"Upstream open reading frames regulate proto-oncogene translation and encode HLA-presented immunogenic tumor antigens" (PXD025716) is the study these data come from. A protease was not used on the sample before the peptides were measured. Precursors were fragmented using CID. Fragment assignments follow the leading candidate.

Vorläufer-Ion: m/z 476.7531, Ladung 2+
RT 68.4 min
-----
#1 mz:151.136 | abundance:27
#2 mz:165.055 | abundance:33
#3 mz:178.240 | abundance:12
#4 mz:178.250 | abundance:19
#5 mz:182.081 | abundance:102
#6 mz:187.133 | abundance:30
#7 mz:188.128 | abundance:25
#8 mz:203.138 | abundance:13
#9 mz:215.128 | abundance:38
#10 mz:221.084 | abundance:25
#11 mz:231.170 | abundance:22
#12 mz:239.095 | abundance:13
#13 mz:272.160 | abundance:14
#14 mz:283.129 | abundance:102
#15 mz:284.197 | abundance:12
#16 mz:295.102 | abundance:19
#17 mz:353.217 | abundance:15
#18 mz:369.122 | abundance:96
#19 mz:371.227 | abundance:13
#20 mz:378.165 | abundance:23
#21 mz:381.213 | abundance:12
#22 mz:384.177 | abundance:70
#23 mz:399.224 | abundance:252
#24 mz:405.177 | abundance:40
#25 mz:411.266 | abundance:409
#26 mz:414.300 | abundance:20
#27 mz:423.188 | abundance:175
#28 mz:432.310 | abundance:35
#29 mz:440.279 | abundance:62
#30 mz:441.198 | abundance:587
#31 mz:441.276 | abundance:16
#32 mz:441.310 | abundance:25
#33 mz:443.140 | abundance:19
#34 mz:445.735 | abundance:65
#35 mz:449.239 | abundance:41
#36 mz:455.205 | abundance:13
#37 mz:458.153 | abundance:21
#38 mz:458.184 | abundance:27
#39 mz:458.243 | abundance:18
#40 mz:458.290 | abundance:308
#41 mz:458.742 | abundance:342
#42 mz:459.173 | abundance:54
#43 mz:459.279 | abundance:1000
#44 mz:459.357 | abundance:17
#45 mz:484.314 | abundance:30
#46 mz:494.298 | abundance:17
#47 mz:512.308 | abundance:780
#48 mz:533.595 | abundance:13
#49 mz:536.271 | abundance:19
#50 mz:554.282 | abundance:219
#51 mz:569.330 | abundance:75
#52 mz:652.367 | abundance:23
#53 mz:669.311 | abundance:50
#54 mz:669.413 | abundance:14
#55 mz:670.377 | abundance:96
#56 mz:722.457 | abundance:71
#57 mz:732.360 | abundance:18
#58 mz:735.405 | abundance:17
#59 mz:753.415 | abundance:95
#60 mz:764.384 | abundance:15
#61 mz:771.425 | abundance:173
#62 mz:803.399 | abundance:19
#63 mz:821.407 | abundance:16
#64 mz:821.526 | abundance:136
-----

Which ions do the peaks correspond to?
* 512.31 = b5+
* 441.20 = y4+
* 399.22 = b4+
* 554.28 = y5+
* 423.19 = y4-H2O+
* 771.43 = b8+
* 283.13 = y2+
* 182.08 = y1+
* 670.38 = b7+
* 753.42 = b8-H2O+
* 569.33 = b6+
* 384.18 = y3+
* 669.31 = y6+
* 484.31 = a5+
* 652.37 = b7-H2O+
* 536.27 = y5-H2O+
* 494.30 = b5-H2O+
* 821.41 = y8-H2O+
* 764.38 = y7-H2O+
* 272.16 = internal LGT
* 371.23 = a4+
* 381.21 = b4-H2O+
* 284.20 = b3+

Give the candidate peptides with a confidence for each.
* IGIDLGTTY: 0.99